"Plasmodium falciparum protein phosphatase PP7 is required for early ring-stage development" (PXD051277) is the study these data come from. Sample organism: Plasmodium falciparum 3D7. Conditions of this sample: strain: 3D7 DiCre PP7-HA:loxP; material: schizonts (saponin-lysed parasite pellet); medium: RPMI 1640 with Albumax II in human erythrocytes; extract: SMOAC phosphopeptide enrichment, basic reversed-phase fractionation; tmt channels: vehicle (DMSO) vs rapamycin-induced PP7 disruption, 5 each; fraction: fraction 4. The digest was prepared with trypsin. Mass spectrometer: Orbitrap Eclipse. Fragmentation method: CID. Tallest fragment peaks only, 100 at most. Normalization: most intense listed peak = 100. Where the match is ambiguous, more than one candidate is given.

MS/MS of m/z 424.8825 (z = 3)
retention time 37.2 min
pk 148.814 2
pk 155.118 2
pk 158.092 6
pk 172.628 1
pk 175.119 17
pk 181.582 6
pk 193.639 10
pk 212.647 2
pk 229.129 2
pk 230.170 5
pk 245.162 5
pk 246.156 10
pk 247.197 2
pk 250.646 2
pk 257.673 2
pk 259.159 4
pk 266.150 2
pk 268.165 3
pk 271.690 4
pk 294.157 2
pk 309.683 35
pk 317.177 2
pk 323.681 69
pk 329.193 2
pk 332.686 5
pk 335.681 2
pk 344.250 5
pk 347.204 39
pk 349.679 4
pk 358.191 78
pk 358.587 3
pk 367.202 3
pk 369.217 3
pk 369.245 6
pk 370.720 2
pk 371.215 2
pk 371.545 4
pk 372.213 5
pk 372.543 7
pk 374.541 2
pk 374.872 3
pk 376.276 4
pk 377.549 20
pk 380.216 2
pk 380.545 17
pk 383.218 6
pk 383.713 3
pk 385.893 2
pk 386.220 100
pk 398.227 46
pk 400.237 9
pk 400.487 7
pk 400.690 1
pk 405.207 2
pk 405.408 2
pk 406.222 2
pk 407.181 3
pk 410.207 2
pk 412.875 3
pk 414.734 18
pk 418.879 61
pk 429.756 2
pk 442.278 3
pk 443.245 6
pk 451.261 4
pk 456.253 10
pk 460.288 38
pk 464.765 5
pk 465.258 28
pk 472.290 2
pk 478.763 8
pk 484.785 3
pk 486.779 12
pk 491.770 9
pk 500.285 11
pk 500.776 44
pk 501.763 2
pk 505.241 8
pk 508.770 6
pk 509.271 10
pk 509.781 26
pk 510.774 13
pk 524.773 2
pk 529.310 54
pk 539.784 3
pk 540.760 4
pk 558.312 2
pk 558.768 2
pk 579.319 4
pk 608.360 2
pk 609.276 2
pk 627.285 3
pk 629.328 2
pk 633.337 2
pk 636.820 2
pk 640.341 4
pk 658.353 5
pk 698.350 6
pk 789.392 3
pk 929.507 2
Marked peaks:
175.119  y_1
246.156  y_2
347.204  y_3
460.288  y_4
627.285  y_5
193.639  b_1(2+)
259.159  b_2(2+)
323.681  b_3(2+)
407.181  b_4(2+)
158.092  y_1-NH3
229.129  y_2-NH3
329.193  y_3-H2O
442.278  y_4-H2O
529.310  y_5-H3PO4
609.276  y_5-H2O
658.353  y_6-H3PO4
789.392  y_7-H3PO4
500.285  b_2-NH3
250.646  b_2-NH3(2+)
629.328  b_3-NH3
358.191  b_4-H3PO4(2+)
414.734  b_5-H3PO4(2+)
929.507  b_6-H3PO4
465.258  b_6-H3PO4(2+)
505.241  b_6-H2O(2+)
500.776  b_7-H3PO4(2+)
540.760  b_7-H2O(2+)
418.879  prec-H2O(3+)
636.820  prec(2+)
230.170  whole tag
Leading candidate: [TMT6plex]-RMES[Phospho]LTAR
Match confidence: 99%
Modified residues: a TMT 6/10/11-plex tag on the N-terminus and phosphorylation on S4 | Backbone bonds with an ion: 7 of 7 | From protein: AP2 domain transcription factor AP2-I (PF3D7_1007700, Q8IJW6) | Organism: Plasmodium falciparum | Order not fixed by the main ion series: none